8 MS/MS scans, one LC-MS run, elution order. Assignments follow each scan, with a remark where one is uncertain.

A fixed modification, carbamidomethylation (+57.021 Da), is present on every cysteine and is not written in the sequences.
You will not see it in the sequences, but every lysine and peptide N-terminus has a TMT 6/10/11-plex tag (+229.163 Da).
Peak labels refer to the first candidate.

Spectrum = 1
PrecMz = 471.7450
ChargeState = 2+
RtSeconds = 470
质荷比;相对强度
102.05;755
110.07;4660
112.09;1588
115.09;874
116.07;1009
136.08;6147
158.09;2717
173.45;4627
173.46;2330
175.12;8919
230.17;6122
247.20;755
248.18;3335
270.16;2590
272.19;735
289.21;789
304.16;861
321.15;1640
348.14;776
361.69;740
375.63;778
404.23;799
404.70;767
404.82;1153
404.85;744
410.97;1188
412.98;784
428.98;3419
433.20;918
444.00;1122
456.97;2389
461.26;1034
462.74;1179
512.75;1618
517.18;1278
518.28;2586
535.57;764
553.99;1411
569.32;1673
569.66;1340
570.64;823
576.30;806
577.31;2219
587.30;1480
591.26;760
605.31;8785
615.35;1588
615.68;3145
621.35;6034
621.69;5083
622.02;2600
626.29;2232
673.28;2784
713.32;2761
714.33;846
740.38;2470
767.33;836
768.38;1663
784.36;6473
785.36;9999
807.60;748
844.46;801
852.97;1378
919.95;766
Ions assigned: 175.12 -> y1, 605.31 -> b5, 136.08 -> Imm-Y, 230.17 -> tag ion, 158.09 -> y1-NH3, 518.28 -> b4, 740.38 -> a6, 626.29 -> y6, 577.31 -> a5, 768.38 -> b6, 321.15 -> y2-NH3, 112.09 -> Imm-R-NH3, 587.30 -> b5-H2O, 462.74 -> precursor-H2O++, 461.26 -> b3, 404.23 -> b2, 289.21 -> a1
Best match: SSGGSYR
P(correct): 85%
Formula: C36[13C]4H64N11[15N]O14; Intensity explained: 36%; Bonds covered: 6 of 6; Stretches of unproven order: none

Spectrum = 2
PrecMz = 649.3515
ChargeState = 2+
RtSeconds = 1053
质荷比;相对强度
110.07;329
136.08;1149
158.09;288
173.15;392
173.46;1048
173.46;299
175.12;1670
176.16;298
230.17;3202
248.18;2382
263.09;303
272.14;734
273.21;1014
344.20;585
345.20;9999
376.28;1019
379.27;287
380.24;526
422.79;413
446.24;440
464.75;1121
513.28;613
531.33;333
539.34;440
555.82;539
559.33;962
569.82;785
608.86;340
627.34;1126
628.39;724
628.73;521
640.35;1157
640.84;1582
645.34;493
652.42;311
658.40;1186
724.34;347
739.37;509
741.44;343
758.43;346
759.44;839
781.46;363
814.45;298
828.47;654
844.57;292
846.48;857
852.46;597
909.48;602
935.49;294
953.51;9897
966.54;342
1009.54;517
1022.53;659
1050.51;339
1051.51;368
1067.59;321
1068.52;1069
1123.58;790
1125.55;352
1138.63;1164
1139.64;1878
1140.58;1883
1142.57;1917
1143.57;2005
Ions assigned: nothing assigned
Best match: unknown

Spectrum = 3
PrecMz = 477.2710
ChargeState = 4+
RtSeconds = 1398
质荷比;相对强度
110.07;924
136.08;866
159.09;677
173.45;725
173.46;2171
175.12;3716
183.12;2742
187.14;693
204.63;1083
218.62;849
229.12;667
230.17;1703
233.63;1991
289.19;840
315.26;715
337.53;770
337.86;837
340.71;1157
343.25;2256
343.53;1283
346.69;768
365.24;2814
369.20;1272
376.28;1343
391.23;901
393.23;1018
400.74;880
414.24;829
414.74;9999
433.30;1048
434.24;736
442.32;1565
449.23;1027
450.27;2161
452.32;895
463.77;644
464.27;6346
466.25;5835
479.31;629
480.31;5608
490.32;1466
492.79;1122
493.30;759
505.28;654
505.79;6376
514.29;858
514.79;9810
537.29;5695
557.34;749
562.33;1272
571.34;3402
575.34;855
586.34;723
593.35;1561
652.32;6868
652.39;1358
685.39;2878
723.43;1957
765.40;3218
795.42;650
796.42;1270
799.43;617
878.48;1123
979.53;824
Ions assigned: nothing assigned
Best match: not identified

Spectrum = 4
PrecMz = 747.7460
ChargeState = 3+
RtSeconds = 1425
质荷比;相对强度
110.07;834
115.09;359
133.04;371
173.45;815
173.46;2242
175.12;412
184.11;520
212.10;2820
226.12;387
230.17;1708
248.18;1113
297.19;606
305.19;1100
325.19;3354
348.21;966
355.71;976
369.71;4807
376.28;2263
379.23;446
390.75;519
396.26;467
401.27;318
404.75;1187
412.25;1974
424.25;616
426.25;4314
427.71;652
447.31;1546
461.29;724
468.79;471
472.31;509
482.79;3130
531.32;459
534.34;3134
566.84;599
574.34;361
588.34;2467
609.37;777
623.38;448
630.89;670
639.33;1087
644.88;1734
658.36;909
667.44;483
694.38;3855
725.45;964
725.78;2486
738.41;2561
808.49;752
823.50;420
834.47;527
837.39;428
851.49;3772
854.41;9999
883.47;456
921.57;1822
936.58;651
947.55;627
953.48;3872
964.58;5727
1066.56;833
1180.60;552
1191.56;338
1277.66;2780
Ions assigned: nothing assigned
Best match: unassigned

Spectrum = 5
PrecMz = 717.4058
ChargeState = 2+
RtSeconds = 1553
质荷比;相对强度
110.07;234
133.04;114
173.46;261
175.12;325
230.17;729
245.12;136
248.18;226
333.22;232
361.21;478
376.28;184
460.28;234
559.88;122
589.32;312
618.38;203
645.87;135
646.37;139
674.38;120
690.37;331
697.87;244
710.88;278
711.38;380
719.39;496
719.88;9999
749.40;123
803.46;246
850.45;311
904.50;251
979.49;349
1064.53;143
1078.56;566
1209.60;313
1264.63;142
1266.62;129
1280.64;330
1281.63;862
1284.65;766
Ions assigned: nothing assigned
Best match: unassigned

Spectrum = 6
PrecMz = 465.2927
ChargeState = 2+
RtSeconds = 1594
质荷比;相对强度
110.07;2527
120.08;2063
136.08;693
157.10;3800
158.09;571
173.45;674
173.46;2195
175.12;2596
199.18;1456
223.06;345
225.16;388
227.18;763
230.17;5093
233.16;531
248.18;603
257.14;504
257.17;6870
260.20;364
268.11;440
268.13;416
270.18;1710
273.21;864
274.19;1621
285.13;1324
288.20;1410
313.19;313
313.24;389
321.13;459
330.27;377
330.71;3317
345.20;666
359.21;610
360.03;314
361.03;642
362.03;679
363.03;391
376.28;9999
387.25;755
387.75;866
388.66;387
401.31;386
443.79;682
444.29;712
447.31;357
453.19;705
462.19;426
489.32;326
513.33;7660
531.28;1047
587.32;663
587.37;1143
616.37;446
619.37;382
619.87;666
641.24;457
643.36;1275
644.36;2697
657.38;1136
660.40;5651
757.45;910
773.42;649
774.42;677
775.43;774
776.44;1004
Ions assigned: nothing assigned
Best match: unknown

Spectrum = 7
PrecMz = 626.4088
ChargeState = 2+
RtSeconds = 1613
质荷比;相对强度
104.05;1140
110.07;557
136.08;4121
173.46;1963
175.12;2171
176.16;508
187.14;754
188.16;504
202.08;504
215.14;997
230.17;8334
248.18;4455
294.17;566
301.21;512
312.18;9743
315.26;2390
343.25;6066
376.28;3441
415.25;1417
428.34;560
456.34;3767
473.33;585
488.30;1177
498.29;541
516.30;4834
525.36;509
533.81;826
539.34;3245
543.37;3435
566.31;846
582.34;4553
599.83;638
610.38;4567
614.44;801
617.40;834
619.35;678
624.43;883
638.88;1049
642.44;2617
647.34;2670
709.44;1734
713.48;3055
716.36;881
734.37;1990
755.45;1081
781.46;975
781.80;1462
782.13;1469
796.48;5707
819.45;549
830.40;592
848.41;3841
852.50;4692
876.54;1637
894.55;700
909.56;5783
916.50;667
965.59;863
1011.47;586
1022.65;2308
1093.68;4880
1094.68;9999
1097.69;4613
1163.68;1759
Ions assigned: nothing assigned
Best match: no reliable match

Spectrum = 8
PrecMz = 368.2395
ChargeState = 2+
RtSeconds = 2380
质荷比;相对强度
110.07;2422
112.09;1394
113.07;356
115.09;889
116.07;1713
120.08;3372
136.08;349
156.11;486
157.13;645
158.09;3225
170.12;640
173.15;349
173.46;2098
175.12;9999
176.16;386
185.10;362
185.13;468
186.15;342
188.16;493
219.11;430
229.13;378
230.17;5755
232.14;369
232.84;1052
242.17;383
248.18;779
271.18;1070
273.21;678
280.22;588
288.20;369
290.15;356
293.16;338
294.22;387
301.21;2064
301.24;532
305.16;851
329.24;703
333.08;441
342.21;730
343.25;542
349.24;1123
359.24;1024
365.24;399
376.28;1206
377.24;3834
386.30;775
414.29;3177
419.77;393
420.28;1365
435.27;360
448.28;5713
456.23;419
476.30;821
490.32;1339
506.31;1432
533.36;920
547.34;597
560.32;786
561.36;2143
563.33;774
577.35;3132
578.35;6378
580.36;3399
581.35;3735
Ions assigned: nothing assigned
Best match: no reliable match

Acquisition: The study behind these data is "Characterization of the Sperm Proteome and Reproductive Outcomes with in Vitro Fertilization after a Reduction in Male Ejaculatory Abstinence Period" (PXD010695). The sample was prepared from Homo sapiens. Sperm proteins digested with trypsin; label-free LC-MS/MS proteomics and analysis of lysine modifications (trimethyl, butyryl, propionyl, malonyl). Sample details: material: sperm from semen; clinical group: normal. Protein digestion was performed with trypsin. Instrument and fragmentation method: Orbitrap Fusion, HCD.